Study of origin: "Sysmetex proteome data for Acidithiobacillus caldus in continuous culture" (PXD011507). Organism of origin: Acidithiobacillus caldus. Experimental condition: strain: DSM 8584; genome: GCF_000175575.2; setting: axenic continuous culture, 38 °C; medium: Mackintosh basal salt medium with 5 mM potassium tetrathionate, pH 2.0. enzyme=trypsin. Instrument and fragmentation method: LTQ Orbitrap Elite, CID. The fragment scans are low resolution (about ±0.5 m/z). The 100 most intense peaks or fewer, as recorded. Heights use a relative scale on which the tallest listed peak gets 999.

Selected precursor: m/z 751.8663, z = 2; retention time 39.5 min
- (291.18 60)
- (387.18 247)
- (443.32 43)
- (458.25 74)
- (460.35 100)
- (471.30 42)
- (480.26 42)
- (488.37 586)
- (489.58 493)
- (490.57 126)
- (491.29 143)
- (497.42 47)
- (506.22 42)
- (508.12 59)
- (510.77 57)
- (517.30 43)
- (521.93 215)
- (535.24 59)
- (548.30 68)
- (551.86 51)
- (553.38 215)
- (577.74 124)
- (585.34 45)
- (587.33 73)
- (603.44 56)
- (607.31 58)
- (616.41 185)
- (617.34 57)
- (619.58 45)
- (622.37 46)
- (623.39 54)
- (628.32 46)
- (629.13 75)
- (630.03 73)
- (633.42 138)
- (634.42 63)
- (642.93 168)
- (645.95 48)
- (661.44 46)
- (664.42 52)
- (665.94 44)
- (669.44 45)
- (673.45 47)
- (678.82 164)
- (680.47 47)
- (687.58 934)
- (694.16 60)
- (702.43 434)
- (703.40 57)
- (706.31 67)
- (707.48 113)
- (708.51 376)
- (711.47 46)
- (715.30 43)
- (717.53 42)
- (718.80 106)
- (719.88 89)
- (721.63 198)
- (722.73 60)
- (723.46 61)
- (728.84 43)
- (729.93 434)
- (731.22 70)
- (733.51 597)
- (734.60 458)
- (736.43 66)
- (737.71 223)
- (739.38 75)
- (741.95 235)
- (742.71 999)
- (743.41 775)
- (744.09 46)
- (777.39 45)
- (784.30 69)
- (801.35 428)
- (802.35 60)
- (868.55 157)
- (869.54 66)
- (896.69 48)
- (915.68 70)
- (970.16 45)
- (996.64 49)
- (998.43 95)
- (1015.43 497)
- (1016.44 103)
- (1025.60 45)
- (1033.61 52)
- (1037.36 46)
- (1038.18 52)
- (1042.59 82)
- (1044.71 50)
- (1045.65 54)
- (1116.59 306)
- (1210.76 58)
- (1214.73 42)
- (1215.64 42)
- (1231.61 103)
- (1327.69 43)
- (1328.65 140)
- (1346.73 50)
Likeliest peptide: RDDAGGNDVDSLLR
Estimated confidence: 99%
Formula: C59H99N21O25
Precursor error: +4.0 ppm
Share of listed intensity explained: 33%
Bonds covered: 9 of 13
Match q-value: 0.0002
Source protein: Translation initiation factor IF-2 (infB, A0A1E7YJR0)
Protein's organism: Acidithiobacillus caldus
Marked peaks:
prec-H2O²⁺ 742.71
y4 488.37
b10 1015.43
y6 702.43
b8 801.35
y11 1116.59
b3 387.18
y12²⁺ 616.41
b13 1328.65
b10+i 1016.44
y12 1231.61
b10-NH3 998.43
b4 458.25
b8-NH3 784.30
b8+i 802.35
y6+i 703.40
y5 603.44
y10 1045.65
y13 1346.73
y5-H2O 585.34
y4-NH3 471.30
b12 1215.64